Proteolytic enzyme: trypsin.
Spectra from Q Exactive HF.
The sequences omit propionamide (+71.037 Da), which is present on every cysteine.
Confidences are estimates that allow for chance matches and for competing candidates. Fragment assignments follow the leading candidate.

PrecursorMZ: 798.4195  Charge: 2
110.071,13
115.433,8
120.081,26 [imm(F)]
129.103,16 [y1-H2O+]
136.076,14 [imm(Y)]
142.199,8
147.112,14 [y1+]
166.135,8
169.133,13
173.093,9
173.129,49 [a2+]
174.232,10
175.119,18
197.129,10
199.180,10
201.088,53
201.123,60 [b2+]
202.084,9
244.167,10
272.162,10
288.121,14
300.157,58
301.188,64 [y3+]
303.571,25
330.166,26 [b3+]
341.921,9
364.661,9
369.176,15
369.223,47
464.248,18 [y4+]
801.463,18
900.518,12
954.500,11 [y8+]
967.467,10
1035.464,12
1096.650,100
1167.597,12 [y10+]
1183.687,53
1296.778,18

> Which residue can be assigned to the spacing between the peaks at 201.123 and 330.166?
The gap comes to 129.043. The residue that fits is glutamate (E), residue mass 129.043.

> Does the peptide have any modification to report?
Nope.

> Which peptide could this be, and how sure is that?
SLEVNVETFLYPGK (99%)
Further peaks fit a co-eluting peptide: AEVLSPVVSVFVPPR [z=2] - 175.119 y1+, 201.088 b2+, 300.157 b3+, 369.223 y3+, 801.463 y7+, 1096.650 y10+, 1183.687 y11+